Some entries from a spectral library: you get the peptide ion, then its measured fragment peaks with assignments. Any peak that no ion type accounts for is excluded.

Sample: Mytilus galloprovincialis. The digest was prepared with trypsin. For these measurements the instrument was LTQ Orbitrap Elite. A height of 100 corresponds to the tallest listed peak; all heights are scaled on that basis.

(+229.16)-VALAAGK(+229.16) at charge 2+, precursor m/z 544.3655
230.170 100 = tag ion
301.243 30 = a1
329.238 35 = b1
372.282 4 = a2
376.276 10 = y1
400.275 43 = b2
433.297 21 = y2
485.365 7 = a3
504.333 43 = y3
513.359 33 = b3
556.402 7 = a4
575.370 37 = y4
584.397 39 = b4
655.433 12 = b5
688.455 35 = y5
759.490 61 = y6
Est. probability: 99%